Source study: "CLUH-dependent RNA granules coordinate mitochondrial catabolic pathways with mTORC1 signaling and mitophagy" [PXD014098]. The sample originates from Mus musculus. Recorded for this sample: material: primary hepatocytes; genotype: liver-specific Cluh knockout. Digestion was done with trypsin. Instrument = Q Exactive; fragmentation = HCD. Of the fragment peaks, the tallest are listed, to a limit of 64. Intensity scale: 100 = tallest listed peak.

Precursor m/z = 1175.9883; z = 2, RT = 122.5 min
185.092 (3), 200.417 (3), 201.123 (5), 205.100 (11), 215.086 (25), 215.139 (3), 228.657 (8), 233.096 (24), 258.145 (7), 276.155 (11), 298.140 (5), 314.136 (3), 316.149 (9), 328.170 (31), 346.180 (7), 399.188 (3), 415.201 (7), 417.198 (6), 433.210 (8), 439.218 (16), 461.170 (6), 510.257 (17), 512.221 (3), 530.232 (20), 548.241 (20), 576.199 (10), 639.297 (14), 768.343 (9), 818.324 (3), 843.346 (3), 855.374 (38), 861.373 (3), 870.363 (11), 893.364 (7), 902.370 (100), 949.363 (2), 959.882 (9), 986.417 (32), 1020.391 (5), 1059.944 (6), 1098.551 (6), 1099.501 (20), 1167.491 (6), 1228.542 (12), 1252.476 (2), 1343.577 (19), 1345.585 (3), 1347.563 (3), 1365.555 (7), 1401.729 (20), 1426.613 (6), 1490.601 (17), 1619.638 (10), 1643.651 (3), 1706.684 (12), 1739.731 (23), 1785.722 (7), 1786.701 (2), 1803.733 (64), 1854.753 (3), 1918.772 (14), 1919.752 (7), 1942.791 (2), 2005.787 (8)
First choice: MTLSDPSEM(ox)DELMSEEAYEK
Certainty: 99%
Other possibilities: none
Modified residues: oxidation on M9 | Formula: C96H151N21O41S3 | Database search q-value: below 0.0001 | Protein: Glycine cleavage system H protein, mitochondrial (Gcsh, Q91WK5)
Fragment assignments: internal PS (185.092) | internal LS (201.123) | a2 (205.100) | b2-H2O (215.086) | internal TL (215.139) | b2 (233.096) | y2-H2O (258.145) | y2 (276.155) | internal LSD-H2O (298.140) | internal PSE (314.136) | internal LSD (316.149) | b3-H2O (328.170) | b3 (346.180) | b4-H2O (415.201) | internal TLSD (417.198) | b4 (433.210) | y3 (439.218) | internal PSEM(ox) (461.170) | y4 (510.257) | b5-H2O (530.232) | b5 (548.241) | internal PSEM(ox)D (576.199) | y5 (639.297) | y6 (768.343) | b8-H2O (843.346) | y7 (855.374) | b8 (861.373) | y15-H2O 2+ (893.364) | y15 2+ (902.370) | y16 2+ (959.882) | y8 (986.417) | y18 2+ (1059.944) | y9 (1099.501) | y10 (1228.542) | b11 (1252.476) | y11 (1343.577) | b12-H2O (1347.563) | b12 (1365.555) | y12-CH4SO (1426.613) | y12 (1490.601) | y13 (1619.638) | y14 (1706.684) | y15-CH4SO (1739.731) | y15-H2O (1785.722) | y15-NH3 (1786.701) | y15 (1803.733) | y16-CH4SO (1854.753) | y16 (1918.772) | y17 (2005.787)